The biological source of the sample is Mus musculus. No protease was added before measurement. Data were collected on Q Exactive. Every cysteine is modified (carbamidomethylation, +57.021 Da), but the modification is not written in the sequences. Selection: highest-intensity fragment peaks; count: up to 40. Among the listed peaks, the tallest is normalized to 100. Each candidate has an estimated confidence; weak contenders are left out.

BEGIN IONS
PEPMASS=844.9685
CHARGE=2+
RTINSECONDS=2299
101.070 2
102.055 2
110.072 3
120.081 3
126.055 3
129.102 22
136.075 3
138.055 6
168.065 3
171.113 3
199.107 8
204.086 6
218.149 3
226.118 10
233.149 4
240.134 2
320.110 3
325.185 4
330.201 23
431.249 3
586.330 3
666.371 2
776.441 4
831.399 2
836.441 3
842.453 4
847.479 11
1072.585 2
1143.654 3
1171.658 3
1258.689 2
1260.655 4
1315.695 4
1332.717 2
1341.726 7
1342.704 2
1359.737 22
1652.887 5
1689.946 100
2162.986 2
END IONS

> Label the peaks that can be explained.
[(233.149, "y2+ +TL"), (330.201, "y3+ +P"), (431.249, "y4+ +T"), (842.453, "y8+"), (776.441, "b6+"), (847.479, "b7+ +A"), (1072.585, "b9+ +PQ"), (1171.658, "b10+ +V"), (586.330, "b10++"), (1258.689, "b11+ +S"), (1359.737, "b12+ +T"), (1341.726, "b12-H2O+"), (1342.704, "b12-NH3+"), (325.185, "internal PQV"), (101.070, "Imm-Q"), (136.075, "Imm-Y")]

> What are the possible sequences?
- VRYTQKAPQVSTPTL (firm, 99%)

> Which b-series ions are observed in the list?
b6, b7, b9, b10, b11 and b12.